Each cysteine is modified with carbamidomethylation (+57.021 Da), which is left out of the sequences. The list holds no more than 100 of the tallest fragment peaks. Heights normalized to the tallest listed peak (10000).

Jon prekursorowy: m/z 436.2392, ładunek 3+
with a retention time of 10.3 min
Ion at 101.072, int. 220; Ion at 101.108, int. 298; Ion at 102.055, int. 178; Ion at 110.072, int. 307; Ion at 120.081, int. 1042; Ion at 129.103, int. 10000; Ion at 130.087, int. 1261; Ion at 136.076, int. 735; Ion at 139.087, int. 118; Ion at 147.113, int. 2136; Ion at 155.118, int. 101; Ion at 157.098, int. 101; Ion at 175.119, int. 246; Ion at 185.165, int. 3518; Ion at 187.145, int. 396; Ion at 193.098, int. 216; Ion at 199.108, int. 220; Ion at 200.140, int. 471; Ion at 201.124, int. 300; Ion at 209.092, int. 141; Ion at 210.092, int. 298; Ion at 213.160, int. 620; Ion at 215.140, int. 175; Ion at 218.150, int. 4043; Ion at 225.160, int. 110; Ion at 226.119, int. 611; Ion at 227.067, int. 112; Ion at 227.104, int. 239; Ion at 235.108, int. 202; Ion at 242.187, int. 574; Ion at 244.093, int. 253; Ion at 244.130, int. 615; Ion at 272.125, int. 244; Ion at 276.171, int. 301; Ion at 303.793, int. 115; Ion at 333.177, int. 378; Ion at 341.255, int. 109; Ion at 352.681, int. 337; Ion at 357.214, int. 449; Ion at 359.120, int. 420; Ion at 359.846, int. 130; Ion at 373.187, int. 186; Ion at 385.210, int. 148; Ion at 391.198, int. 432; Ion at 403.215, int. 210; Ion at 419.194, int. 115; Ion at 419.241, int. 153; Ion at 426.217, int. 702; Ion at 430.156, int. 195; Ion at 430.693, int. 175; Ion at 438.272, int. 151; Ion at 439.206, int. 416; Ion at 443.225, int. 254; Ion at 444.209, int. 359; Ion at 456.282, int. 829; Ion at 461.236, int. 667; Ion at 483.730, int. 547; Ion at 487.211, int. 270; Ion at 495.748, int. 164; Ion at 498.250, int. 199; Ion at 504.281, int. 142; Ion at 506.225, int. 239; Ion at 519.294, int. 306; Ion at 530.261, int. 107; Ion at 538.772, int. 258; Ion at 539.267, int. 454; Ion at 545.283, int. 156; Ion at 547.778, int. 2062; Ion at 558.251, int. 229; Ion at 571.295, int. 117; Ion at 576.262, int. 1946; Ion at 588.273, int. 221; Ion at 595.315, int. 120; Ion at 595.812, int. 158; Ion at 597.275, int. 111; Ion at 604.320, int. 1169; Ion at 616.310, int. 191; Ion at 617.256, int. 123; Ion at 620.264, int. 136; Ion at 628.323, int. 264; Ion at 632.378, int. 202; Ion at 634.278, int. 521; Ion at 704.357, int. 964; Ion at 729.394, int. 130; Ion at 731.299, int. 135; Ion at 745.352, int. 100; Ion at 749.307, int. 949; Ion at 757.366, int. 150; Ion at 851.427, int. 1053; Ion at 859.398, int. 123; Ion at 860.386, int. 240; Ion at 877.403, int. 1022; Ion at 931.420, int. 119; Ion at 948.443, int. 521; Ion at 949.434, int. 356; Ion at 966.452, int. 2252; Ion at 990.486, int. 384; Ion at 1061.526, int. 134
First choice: VLKDFKDQDAK
Posterior probability: 0.99
Modifications: none; Calculated mass: 1305.6929 Da; Intensity explained: 79%; Backbone bonds with an ion: 10 of 10; Protein: Adenylyl cyclase-associated protein 1-like isoform X1 (LOC116295482, A0A6P8HUW0); Position in protein: 130-140; Order taken from the database: none
Identified fragments: 101.072: imm. Q; 101.108: imm. K; 120.081: imm. F; 129.103: y1-H2O; 130.087: y1-NH3; 147.113: y1; 185.165: a2; 200.140: y2-H2O; 201.124: y2-NH3; 213.160: b2; 218.150: y2; 242.187: internal LK; 244.093: internal DQ; 244.130: internal KD; 276.171: internal FK; 333.177: y3; 341.255: b3; 352.681: y6²⁺; 357.214: internal LKD; 359.120: internal DQD; 391.198: internal KDF; 403.215: y10³⁺; 426.217: y7²⁺; 430.156: internal DQDA; 438.272: b4-H2O; 443.225: y4-H2O; 444.209: y4-NH3; 456.282: b4; 461.236: y4; 483.730: y8²⁺; 487.211: internal KDQD; 504.281: internal LKDF; 506.225: internal DFKD; 519.294: internal KDFK; 538.772: y9-H2O²⁺; 539.267: y9-NH3²⁺; 545.283: b9²⁺; 547.778: y9²⁺; 558.251: y5-H2O; 576.262: y5; 595.315: y10-H2O²⁺; 595.812: y10-NH3²⁺; 604.320: y10²⁺; 704.357: y6; 851.427: y7; 948.443: y8-H2O; 949.434: y8-NH3; 966.452: y8

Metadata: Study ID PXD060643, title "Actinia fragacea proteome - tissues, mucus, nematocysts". The sample material stems from Actinia fragacea. For digestion, trypsin was used. Note that the data were acquired on Q Exactive HF with HCD fragmentation.